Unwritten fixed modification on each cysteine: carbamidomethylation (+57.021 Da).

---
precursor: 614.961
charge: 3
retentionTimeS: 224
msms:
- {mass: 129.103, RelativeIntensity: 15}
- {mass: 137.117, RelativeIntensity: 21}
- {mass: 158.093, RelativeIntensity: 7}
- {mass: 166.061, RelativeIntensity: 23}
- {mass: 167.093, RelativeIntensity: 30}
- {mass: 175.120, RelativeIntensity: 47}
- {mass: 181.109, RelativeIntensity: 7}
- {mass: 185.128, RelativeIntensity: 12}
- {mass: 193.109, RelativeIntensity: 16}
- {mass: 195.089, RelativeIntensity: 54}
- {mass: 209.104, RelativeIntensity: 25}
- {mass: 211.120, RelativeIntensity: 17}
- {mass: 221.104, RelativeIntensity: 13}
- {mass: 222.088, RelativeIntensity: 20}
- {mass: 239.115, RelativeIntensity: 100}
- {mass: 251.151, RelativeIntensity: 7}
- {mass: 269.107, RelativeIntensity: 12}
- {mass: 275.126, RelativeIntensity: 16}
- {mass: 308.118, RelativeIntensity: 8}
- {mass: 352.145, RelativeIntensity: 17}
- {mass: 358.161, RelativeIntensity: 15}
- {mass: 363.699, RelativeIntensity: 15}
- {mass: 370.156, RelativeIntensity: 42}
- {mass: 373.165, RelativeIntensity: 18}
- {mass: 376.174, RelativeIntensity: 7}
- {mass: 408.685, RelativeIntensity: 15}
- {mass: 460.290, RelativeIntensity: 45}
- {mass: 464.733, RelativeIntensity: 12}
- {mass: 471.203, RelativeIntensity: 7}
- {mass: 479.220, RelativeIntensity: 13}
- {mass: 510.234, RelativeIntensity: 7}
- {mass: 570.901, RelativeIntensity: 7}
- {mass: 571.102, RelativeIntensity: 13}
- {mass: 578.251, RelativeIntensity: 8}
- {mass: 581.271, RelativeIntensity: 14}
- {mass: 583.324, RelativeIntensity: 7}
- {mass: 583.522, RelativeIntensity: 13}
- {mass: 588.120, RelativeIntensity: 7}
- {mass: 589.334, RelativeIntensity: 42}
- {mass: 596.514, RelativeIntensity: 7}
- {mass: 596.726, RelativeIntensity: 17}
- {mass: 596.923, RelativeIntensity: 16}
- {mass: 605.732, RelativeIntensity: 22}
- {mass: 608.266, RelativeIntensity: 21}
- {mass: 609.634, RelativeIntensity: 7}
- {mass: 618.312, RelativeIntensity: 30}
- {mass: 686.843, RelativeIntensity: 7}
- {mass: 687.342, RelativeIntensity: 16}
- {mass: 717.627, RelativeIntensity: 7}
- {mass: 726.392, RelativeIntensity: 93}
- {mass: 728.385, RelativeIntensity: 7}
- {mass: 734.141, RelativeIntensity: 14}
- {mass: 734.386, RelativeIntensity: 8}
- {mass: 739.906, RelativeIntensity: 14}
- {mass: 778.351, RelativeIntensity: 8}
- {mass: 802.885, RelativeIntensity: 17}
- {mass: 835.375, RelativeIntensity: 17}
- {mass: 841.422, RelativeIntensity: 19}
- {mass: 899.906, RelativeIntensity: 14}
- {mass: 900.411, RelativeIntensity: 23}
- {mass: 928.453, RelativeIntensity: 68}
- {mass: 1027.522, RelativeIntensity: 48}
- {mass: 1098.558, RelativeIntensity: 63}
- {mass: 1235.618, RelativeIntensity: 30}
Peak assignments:
175.120 → y1
460.290 → y4
589.334 → y5
726.392 → y6
363.699 → y6 2+
841.422 → y7
928.453 → y8
464.733 → y8 2+
1027.522 → y9
1098.558 → y10
1235.618 → y11
618.312 → y11 2+
686.843 → y12 2+
802.885 → y14 2+
239.115 → b2
370.156 → b3
471.203 → b4
608.266 → b5
373.165 → b6 2+
408.685 → b7 2+
778.351 → b14 2+
158.093 → y1-NH3
221.104 → b2-H2O
352.145 → b3-H2O
211.120 → a2
181.109 → int(HA-CO)
209.104 → int(HA)
269.107 → int(HM)
275.126 → int(HH)
358.161 → int(THH-H2O)
376.174 → int(THH)
Match: THMTHHAVSDHEATLR
P(correct): 99%
Formula: C76H119N27O25S
Share of listed intensity explained: 65%
Residues whose order the peaks leave open: T1-H2, A13-T14

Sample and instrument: Organism of origin: Homo sapiens. Sample details: material: cultured colon cancer cells; method: Q Exactive LC-MS/MS. Dissociation method: HCD.